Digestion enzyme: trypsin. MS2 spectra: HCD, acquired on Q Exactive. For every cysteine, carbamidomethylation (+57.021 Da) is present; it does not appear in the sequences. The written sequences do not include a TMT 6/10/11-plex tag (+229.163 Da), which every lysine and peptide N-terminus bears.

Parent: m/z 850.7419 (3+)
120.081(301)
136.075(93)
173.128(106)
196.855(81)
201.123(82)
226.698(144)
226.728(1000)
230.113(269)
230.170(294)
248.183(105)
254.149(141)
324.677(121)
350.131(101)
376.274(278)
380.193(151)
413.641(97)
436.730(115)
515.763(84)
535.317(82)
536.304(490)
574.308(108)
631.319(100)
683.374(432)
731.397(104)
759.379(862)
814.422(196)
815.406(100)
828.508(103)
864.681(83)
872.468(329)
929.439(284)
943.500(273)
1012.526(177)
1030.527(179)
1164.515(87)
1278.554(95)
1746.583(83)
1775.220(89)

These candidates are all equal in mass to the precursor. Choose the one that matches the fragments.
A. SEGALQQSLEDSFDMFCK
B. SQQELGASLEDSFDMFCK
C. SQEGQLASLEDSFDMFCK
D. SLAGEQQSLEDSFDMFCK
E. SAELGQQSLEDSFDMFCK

SQEGQLASLEDSFDMFCK, option C.

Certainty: 99%
Annotation:
| m/z | ion |
|---|---|
| 376.274 | y1 |
| 536.304 | y2 |
| 683.374 | y3 |
| 814.422 | y4 |
| 929.439 | y5 |
| 1278.554 | y8 |
| 574.308 | b3 |
| 631.319 | b4 |
| 759.379 | b5 |
| 872.468 | b6 |
| 943.500 | b7 |
| 1030.527 | b8 |
| 1012.526 | b8-H2O |
| 173.128 | SL-CO internal |
| 201.123 | SL internal |
| 350.131 | DSF internal |
| 120.081 | Imm-F |
| 230.170 | cleaved tag |